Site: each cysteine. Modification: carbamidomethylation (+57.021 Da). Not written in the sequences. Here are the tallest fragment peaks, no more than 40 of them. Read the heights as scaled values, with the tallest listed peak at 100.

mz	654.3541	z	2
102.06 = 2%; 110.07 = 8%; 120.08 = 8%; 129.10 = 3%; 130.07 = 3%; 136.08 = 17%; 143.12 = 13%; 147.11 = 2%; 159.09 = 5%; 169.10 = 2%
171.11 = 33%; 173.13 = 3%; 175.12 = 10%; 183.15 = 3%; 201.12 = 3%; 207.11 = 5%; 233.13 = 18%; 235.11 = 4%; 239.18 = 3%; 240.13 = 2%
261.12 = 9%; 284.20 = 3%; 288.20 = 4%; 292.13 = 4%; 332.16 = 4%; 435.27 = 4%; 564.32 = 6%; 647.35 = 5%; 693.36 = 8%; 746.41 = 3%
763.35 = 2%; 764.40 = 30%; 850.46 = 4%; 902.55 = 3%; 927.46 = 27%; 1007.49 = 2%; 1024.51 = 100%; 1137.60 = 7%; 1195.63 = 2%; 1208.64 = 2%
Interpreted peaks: 175.12: y1+ +R, 288.20: y2+ +I, 435.27: y3+ +F, 564.32: y4+ +E, 693.36: y5+ +E, 764.40: y6+ +A, 927.46: y7+ +Y, 1024.51: y8+ +P, 1137.60: y9+ +L, 1208.64: y10+ +A, 171.11: b2+ +VA, 284.20: b3+ +L, 1007.49: y8-NH3+, 143.12: a2+, 207.11: internal-YA-CO, 233.13: internal-PY-CO, 235.11: internal-YA, 261.12: internal-PY, 332.16: internal-PYA, 102.06: E immonium, 120.08: F immonium, 136.08: Y immonium
What it could be:
1. VALPYAEEFIR [99%]
Chemical formula: C62H94N14O17
Calculated mass: 1306.6921 Da
Explained intensity: 84%
Cleavages seen: 10 of 10
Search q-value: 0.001
Source protein: Diguanylate cyclase (SRIMR7_08165, A0ABY3YXL6)
Location: 191-201
Order not fixed by the main ion series: none

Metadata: The analysed material came from Streptomyces rimosus subsp. rimosus. Sample details: material: cells. Proteins were digested with trypsin. Acquisition was done on Q Exactive HF. Peaks come from MaxQuant's processed lists, in which most multiply charged fragments are given as 1+.